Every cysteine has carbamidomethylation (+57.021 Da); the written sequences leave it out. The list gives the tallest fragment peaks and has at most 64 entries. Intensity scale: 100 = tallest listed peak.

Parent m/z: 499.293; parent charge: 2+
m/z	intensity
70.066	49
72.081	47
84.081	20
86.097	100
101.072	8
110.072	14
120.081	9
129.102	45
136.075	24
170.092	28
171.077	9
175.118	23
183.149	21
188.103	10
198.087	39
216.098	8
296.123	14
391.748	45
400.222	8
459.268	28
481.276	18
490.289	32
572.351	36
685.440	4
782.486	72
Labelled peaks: 175.118 is y1 +R, 459.268 is y4 +NGI, 572.351 is y5 +L, 685.440 is y6 +L, 782.486 is y7 +P, 391.748 is y7²⁺, 216.098 is b2 +QS, 198.087 is b2-H2O, 296.123 is b3-NH3, 101.072 is a1, 188.103 is a2, 490.289 is precursor-H2O²⁺, 70.066 is immonium P, 86.097 is immonium L/I
Interpretation: QSPLLNGIR
Estimated confidence: 99%
Other possibilities: nothing close
Elemental formula: C43H76N14O13 | Monoisotopic mass: 996.5716 Da | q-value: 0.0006 | Protein match: Probable M18 family aminopeptidase 2 (apeB, Q88M44) | Precursor neutral mass: 996.571 Da | Order not fixed by the main ion series: Q1-S2, N6-I8

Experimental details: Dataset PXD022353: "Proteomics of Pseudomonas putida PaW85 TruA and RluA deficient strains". Organism(s): Pseudomonas putida KT2440. The proteins had been digested by trypsin. Acquired on LTQ Orbitrap XL.